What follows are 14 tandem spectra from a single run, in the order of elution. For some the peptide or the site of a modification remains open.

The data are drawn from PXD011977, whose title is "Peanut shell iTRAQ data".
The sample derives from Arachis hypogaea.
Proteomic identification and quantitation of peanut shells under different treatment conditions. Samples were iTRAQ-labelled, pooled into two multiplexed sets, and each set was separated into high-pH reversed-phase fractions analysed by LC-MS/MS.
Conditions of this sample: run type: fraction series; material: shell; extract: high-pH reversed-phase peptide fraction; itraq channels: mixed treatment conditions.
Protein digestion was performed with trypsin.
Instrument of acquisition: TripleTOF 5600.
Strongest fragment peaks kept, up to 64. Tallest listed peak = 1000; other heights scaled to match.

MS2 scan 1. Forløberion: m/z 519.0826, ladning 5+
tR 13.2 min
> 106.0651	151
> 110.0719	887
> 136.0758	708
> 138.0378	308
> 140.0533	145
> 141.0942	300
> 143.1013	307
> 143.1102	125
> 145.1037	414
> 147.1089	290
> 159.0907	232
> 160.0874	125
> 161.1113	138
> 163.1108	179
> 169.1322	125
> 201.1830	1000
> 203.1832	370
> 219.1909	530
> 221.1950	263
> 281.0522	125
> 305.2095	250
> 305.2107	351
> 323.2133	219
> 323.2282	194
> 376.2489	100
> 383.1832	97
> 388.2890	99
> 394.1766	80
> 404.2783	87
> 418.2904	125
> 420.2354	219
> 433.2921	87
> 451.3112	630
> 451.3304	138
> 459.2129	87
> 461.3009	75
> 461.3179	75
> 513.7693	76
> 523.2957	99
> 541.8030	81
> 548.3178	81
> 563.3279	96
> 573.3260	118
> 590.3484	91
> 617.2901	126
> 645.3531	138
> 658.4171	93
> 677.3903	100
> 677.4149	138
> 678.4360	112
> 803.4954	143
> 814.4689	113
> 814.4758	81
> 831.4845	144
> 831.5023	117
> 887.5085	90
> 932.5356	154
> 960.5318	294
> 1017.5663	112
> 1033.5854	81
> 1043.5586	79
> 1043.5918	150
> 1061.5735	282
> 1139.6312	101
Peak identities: 110.0719 is imm. H, 136.0758 is imm. Y, 305.2107 is tag ion, 451.3112 is y1, 461.3179 is b1, 563.3279 is y2-17, 573.3260 is b2-17, 590.3484 is b2, 645.3531 is b8^2, 677.4149 is y3, 814.4758 is y4, 831.5023 is b4, 960.5318 is b5, 1033.5854 is a6, 1043.5918 is b6-18, 1061.5735 is b6, 1139.6312 is y7
Peptide: (+304.21)-RELQETVQ(+0.98)YPVEHPEK(+304.21) [85%]; (+304.21)-RELQETVQYPVEHPEK(+304.21) via the M+1 peak [5%]
The extra dalton could be deamidation or an isotope peak.
Modifications: an iTRAQ 8-plex tag on the N-terminus, deamidation on Q8 and an iTRAQ 8-plex tag on K16 | Precursor mass error: -3.3 ppm

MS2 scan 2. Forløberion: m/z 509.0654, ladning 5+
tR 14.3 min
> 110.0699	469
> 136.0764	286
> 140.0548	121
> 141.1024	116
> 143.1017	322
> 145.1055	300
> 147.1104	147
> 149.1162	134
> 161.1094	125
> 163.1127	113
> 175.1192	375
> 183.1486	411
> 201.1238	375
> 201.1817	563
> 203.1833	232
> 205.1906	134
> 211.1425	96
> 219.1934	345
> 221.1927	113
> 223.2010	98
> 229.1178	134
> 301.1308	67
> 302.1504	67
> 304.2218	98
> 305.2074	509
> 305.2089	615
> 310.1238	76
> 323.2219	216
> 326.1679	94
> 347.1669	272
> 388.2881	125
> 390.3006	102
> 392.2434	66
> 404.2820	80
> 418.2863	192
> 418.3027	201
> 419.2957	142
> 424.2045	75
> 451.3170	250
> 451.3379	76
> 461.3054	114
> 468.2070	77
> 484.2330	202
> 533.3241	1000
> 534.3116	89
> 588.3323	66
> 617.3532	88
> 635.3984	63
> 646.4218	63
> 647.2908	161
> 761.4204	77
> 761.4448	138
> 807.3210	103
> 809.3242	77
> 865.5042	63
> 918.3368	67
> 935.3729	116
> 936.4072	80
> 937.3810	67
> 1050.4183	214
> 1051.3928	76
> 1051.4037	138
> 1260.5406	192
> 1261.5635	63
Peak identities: 110.0699 is imm. H, 136.0764 is imm. Y, 175.1192 is y1, 347.1669 is y3, 390.3006 is a1, 418.3027 is b1, 484.2330 is y4, 533.3241 is b2, 647.2908 is y5, 761.4448 is b4, 807.3210 is y6, 918.3368 is y7-17, 935.3729 is y7, 1050.4183 is y8, 1260.5406 is y10
Peptide: (+304.21)-LDLDSK(+304.21)PIDQC(+57.02)YHGDR via the M+1 peak [99%]
Modifications: an iTRAQ 8-plex tag on the N-terminus, an iTRAQ 8-plex tag on K6 and carbamidomethylation on C11 | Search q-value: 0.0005

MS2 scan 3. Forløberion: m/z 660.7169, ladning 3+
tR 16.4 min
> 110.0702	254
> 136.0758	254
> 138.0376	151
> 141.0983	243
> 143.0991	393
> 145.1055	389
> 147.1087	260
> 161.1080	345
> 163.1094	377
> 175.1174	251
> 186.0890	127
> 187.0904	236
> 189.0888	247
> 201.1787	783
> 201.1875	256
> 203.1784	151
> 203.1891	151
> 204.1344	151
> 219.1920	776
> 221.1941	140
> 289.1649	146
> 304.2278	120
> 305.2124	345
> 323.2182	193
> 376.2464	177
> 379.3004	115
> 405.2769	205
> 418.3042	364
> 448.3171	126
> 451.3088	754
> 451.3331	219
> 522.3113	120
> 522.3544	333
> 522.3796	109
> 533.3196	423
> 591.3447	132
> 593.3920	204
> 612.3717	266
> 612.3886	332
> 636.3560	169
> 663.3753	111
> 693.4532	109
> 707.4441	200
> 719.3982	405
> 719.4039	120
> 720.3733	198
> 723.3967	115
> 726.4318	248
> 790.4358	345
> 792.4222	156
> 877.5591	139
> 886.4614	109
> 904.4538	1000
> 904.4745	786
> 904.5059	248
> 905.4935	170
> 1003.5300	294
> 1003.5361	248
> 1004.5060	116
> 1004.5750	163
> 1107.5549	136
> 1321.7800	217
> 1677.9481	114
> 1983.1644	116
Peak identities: 305.2124 is tag ion, 418.3042 is b1, 522.3544 is y2, 533.3196 is b2, 593.3920 is y3, 707.4441 is y4, 719.3982 is b4, 790.4358 is b5, 877.5591 is y6, 886.4614 is b6-18, 904.4745 is b6, 1003.5361 is b7
Peptide: (+304.21)-IN(+0.98)GEANVVAVNAAK(+304.21) via the M+1 peak [55%]

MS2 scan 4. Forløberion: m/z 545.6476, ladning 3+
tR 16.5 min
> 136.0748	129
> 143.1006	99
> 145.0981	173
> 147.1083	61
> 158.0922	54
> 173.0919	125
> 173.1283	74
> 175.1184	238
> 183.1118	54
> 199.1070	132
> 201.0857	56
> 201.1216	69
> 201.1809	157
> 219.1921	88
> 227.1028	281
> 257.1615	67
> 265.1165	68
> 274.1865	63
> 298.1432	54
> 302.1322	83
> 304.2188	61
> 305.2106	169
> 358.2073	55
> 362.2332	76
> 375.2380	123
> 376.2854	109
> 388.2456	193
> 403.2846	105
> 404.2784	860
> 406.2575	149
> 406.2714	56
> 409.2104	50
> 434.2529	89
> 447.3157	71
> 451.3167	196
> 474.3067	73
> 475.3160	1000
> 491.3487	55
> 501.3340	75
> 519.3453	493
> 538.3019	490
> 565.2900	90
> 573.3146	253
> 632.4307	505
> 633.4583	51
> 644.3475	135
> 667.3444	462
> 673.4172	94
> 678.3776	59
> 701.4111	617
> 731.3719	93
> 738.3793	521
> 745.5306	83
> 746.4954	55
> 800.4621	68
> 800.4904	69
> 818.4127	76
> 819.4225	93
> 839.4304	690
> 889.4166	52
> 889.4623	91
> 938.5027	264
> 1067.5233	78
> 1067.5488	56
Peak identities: no assignments
Peptide: no peptide assigned

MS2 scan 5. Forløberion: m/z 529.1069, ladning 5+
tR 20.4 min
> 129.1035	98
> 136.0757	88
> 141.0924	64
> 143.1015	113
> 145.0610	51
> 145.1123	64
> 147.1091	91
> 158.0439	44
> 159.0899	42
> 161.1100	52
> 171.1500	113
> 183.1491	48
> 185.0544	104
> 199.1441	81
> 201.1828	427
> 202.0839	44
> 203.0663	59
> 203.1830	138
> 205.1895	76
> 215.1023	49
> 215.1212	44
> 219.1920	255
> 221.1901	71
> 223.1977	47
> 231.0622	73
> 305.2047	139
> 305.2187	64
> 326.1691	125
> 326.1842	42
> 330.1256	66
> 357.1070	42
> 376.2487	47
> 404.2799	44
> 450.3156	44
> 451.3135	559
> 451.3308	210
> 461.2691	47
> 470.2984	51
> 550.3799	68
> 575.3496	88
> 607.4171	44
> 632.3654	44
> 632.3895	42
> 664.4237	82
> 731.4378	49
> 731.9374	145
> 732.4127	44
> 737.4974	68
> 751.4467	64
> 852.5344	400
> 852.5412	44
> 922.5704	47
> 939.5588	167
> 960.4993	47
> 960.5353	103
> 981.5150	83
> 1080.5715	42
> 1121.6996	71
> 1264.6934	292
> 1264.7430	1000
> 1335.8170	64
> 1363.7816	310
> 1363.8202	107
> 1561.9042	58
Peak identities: 326.1691 is internal-PLD, 330.1256 is internal-VN(+0.98)D, 451.3135 is y1, 470.2984 is b3^2, 550.3799 is y2, 575.3496 is b5^2, 607.4171 is y3, 664.4237 is y4, 731.9374 is b8^2, 737.4974 is b1, 751.4467 is y5, 852.5412 is b2, 939.5588 is b3, 981.5150 is y7, 1080.5715 is y8, 1264.7430 is b6, 1363.8202 is b7, 1561.9042 is b9
Peptide: (+304.21)-K(+304.21)DSPLDVVVVN(+0.98)DSGGVK(+304.21) [95%]
Modifications: an iTRAQ 8-plex tag on the N-terminus, an iTRAQ 8-plex tag on K1, deamidation on N11 and an iTRAQ 8-plex tag on K17 | Precursor mass error: -4.6 ppm | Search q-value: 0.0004

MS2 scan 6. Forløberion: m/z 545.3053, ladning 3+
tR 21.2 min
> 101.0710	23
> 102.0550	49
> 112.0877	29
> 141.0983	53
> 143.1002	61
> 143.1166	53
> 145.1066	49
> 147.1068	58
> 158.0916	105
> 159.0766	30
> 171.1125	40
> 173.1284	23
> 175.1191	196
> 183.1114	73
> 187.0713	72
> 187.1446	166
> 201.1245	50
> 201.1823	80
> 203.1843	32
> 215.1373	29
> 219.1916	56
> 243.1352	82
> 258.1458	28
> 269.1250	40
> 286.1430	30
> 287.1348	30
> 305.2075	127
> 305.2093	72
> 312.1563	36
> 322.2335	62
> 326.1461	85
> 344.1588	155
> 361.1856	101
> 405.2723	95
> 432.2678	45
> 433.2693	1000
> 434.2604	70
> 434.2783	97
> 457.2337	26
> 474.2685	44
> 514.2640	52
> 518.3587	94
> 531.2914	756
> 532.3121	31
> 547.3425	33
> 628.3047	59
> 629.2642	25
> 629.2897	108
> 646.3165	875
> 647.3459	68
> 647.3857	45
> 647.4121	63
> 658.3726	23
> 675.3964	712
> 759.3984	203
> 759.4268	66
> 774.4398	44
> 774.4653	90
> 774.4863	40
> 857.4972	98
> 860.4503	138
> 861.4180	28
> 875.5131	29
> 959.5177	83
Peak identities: 101.0710 is imm. Q, 102.0550 is imm. E, 112.0877 is imm. R-17, 143.1166 is internal-GI-28, 158.0916 is y1-17, 159.0766 is internal-GE-28, 171.1125 is internal-GI, 173.1284 is internal-VT-28, 175.1191 is y1, 183.1114 is internal-VT-18, 187.0713 is internal-GE, 187.1446 is internal-TI-28, 201.1245 is internal-VT, 215.1373 is internal-TI, 243.1352 is internal-LE, 287.1348 is y2-17, 344.1588 is y3-17, 361.1856 is y3, 405.2723 is a1, 433.2693 is b1, 457.2337 is y4-17, 474.2685 is y4, 514.2640 is y5-17, 518.3587 is a2, 531.2914 is y5, 628.3047 is y6-18, 629.2897 is y6-17, 646.3165 is y6, 647.4121 is a3, 658.3726 is b3-17, 675.3964 is b3, 759.3984 is y7, 774.4653 is b4, 857.4972 is b5-18, 860.4503 is y8, 875.5131 is b5, 959.5177 is y9
Peptide: (+304.21)-QLEVTIN(+0.98)GIGER [99%]
Modifications: an iTRAQ 8-plex tag on the N-terminus and deamidation on N7 | Precursor mass error: -3.0 ppm | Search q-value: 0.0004

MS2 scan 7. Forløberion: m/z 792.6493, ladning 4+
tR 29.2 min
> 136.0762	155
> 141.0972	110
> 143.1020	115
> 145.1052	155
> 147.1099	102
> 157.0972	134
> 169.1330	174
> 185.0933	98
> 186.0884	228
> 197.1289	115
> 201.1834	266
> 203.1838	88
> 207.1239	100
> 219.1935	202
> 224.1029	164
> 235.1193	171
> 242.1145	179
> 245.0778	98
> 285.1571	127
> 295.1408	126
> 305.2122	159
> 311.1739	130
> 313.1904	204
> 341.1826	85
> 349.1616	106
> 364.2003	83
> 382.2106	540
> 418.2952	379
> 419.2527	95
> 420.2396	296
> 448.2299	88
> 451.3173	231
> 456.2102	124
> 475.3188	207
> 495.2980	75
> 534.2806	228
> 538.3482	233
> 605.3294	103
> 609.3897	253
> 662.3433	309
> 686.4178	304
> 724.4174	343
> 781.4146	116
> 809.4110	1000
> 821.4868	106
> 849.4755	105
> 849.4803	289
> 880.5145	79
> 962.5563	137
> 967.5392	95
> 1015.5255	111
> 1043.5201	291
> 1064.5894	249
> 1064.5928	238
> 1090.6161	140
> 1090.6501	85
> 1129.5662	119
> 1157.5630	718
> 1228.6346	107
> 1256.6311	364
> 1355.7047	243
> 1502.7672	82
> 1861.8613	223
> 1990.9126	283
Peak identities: 157.0972 is internal-GV, 185.0933 is internal-PS, 186.0884 is internal-NA, 207.1239 is internal-PH-28, 224.1029 is internal-PSG-18, 235.1193 is internal-PH, 242.1145 is internal-PSG, 245.0778 is internal-DE, 305.2122 is tag ion, 341.1826 is internal-PSGV, 349.1616 is internal-PHN, 420.2396 is b1, 448.2299 is internal-PHNV, 451.3173 is y1, 456.2102 is internal-PSGVD, 534.2806 is b2, 538.3482 is y2, 605.3294 is b3, 609.3897 is y3, 662.3433 is b4, 724.4174 is y4, 781.4146 is a5, 809.4110 is b5, 880.5145 is y6, 967.5392 is y7, 1015.5255 is a7, 1043.5201 is b7, 1064.5894 is y8, 1129.5662 is a8, 1157.5630 is b8, 1228.6346 is a9, 1256.6311 is b9, 1355.7047 is b10, 1502.7672 is b11, 1861.8613 is b14, 1990.9126 is b15
Peptide: (+304.21)-N(+0.98)NAGFPHNVVFDEDEIPSGVDASK(+304.21) [70%]; (+304.21)-NN(+0.98)AGFPHNVVFDEDEIPSGVDASK(+304.21) [25%]
Localization is not certain.

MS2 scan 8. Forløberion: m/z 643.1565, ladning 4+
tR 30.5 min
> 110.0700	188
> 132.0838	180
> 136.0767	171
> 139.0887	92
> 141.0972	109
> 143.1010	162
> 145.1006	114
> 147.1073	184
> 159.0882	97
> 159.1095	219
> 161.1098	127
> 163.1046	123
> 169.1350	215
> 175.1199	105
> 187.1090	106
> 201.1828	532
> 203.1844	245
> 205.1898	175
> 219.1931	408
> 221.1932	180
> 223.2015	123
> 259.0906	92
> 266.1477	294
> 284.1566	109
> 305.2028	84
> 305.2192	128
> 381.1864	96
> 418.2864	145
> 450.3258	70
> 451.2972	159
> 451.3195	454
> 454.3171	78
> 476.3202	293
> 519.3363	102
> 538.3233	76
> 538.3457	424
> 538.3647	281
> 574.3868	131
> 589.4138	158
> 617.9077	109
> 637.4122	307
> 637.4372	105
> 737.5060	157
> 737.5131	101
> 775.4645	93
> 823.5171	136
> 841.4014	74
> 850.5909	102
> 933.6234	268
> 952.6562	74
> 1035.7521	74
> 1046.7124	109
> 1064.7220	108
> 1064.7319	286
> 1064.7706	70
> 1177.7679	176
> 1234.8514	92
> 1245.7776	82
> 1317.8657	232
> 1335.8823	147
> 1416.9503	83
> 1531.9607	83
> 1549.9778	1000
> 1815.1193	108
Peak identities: 451.3195 is y1, 476.3202 is b3^2, 538.3457 is y2, 589.4138 is b5^2, 637.4122 is y3, 737.5131 is b1, 823.5171 is y5, 850.5909 is b2, 933.6234 is b3-18, 1046.7124 is b4-18, 1064.7319 is b4, 1234.8514 is b6, 1317.8657 is b7-18, 1335.8823 is b7, 1416.9503 is b8-18, 1531.9607 is b9-18, 1549.9778 is b9, 1815.1193 is b12-18
Peptide: (+304.21)-K(+304.21)LTIIGTVDPVSVVSK(+304.21) via the M+1 peak [99%]
Modifications: an iTRAQ 8-plex tag on the N-terminus, an iTRAQ 8-plex tag on K1 and an iTRAQ 8-plex tag on K16 | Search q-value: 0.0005

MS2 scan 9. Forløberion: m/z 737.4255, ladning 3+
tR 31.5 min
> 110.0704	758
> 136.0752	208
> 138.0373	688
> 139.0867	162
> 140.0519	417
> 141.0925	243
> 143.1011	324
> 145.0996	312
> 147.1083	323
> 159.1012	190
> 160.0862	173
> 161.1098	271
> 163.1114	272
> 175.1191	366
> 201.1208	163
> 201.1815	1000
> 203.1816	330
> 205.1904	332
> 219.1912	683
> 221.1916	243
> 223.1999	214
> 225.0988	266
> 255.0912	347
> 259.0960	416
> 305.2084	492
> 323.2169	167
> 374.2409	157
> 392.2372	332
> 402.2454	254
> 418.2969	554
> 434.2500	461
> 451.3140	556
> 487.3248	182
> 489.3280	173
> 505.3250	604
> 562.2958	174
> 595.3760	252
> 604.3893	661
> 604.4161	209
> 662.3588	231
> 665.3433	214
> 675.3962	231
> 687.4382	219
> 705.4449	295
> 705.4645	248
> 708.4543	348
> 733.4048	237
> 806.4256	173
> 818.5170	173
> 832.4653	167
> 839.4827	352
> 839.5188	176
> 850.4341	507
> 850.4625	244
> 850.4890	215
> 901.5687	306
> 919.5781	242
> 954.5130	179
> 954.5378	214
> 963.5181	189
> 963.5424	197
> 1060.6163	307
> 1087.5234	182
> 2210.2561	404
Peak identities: 110.0704 is imm. H, 305.2084 is tag ion, 392.2372 is b1, 451.3140 is y1, 487.3248 is b2-18, 505.3250 is b2, 595.3760 is y3, 604.3893 is b3, 687.4382 is b4-18, 705.4449 is b4, 708.4543 is y4, 818.5170 is b5, 839.4827 is y5, 901.5687 is b6-18, 919.5781 is b6, 954.5130 is y6, 2210.2561 is p
Peptide: (+304.21)-SLVTLTLSHN(+0.98)MLSGK(+304.21) [98%]
Modifications: an iTRAQ 8-plex tag on the N-terminus, deamidation on N10 and an iTRAQ 8-plex tag on K15 | Precursor mass error: -2.5 ppm | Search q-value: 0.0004

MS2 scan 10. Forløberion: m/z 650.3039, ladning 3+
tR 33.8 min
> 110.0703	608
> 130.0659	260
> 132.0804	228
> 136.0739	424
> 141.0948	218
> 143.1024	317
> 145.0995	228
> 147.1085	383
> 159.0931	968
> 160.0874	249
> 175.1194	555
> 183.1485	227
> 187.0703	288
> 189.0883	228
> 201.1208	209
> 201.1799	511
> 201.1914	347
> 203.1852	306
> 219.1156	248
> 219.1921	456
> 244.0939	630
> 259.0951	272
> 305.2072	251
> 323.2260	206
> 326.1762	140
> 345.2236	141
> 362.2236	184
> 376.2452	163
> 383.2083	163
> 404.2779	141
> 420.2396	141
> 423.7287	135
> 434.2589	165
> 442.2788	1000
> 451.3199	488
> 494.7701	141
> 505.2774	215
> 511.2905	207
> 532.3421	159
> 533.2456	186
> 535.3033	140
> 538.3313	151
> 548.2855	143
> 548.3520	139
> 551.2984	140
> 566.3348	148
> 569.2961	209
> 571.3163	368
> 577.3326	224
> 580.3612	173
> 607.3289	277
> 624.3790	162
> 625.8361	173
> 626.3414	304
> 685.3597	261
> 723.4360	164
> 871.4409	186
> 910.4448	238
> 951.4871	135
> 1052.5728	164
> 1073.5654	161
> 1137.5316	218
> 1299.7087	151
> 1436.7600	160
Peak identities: 159.0931 is imm. W, 175.1194 is y1, 187.0703 is b2, 244.0939 is b3, 345.2236 is y3, 442.2788 is y4, 533.2456 is b6, 571.3163 is y5, 685.3597 is y6, 871.4409 is y7
Peptide: ADGAFAISEDTWNEPLGR [99%]
Modifications: none | Precursor mass error: -3.3 ppm | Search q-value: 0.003

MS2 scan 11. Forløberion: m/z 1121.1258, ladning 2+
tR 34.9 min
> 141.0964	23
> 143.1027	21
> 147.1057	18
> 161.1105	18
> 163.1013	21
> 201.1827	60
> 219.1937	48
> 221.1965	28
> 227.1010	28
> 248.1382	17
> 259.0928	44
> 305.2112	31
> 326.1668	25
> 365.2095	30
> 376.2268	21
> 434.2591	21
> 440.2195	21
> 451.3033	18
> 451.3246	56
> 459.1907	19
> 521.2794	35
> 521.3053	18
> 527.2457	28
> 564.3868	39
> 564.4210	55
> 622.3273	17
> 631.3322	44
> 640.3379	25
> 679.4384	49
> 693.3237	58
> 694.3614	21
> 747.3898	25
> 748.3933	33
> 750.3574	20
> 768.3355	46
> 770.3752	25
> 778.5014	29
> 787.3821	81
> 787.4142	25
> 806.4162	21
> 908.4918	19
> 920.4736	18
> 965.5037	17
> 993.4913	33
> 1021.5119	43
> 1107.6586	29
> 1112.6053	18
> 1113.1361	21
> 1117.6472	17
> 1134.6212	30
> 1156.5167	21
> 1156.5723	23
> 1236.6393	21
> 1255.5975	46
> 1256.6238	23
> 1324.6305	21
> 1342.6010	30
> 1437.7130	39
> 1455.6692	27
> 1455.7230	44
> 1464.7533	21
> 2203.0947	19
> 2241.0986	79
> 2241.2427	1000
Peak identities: 305.2112 is tag ion, 434.2591 is b1, 451.3246 is y1, 521.2794 is b2, 679.4384 is y3, 693.3237 is b4, 778.5014 is y4, 806.4162 is b5, 920.4736 is b6, 1021.5119 is b7, 1107.6586 is y7, 1112.6053 is p-17^2, 2241.2427 is p
Peptide: (+304.21)-ESGDINTITEVVDLK(+304.21) [90%]
Modifications: an iTRAQ 8-plex tag on the N-terminus and an iTRAQ 8-plex tag on K15 | Precursor mass error: +0.4 ppm | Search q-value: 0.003

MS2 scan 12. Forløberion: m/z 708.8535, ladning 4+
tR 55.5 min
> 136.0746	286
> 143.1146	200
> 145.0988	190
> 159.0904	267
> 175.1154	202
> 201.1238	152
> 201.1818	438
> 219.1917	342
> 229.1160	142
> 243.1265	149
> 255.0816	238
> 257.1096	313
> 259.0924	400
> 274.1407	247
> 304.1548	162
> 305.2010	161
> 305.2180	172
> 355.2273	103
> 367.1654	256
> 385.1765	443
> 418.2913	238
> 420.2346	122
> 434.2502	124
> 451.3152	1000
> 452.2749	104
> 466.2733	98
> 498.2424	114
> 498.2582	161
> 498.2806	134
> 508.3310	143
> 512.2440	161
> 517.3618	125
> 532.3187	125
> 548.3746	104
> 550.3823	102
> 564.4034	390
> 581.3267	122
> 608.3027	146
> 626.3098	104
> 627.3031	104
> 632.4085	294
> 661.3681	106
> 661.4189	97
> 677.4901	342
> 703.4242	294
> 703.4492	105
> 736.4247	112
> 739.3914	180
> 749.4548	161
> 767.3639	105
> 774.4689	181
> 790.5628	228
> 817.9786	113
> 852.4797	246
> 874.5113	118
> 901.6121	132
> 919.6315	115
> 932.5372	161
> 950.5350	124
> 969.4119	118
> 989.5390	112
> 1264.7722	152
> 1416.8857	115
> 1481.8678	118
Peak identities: no assignments
Peptide: unidentified

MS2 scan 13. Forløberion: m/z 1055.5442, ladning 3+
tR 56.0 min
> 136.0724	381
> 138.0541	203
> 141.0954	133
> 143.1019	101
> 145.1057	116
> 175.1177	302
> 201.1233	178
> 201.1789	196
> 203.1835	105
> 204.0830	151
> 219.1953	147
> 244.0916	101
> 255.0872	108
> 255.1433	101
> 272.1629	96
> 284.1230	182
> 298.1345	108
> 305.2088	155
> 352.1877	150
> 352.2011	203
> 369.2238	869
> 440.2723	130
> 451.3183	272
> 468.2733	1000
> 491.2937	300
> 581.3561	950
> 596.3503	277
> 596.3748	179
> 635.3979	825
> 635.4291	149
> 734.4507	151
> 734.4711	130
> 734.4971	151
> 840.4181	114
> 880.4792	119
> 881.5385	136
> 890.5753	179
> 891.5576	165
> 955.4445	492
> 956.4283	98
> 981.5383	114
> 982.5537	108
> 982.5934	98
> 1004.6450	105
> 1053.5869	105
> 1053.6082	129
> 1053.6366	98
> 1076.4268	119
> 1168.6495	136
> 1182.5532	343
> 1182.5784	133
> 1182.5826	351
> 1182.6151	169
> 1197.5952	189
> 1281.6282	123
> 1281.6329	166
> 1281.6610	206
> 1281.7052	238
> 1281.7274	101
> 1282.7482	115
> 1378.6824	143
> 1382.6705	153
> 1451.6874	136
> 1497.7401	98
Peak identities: 175.1177 is y1, 255.1433 is y2-17, 352.2011 is y3-17, 369.2238 is y3, 440.2723 is a1, 468.2733 is b1, 581.3561 is b2, 596.3503 is y6, 880.4792 is b5, 981.5383 is b6, 982.5537 is y10, 1053.6082 is y11, 1168.6495 is y12, 1197.5952 is b8-18, 1281.7052 is y13, 1378.6824 is b9
Peptide: (+304.21)-YIPSN(+0.98)TFSYYDQVLDATATLGAVPPR [85%]
Modifications: an iTRAQ 8-plex tag on the N-terminus and deamidation on N5 | Precursor mass error: +2.8 ppm | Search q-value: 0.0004

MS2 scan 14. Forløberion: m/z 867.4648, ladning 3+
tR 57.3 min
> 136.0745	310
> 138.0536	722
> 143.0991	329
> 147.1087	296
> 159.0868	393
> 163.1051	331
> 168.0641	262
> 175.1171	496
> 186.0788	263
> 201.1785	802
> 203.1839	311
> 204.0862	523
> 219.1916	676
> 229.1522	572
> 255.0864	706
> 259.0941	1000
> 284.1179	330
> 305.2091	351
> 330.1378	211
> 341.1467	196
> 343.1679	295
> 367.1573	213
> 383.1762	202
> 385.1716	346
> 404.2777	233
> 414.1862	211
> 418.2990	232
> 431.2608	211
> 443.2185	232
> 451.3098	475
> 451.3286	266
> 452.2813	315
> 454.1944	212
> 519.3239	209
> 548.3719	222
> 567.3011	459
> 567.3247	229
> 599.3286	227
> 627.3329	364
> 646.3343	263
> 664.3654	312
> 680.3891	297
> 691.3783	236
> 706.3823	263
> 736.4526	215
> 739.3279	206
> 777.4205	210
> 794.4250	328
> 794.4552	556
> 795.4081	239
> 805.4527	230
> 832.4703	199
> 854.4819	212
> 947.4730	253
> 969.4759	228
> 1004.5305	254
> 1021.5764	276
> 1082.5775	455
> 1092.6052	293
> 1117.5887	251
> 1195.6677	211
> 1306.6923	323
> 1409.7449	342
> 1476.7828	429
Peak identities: 175.1171 is y1, 452.2813 is b1, 567.3011 is b2, 627.3329 is y5, 680.3891 is b3, 777.4205 is b4-17, 794.4250 is b4, 969.4759 is y8, 1004.5305 is b6-17, 1021.5764 is b6, 1082.5775 is y9, 1092.6052 is b7, 1306.6923 is b9, 1409.7449 is y12
Peptide: (+304.21)-FN(+0.98)LNVQAVN(+0.98)VLLDNIHSIDR [98%]
Modifications: an iTRAQ 8-plex tag on the N-terminus, deamidation on N2 and deamidation on N9 | Precursor mass error: -7.2 ppm | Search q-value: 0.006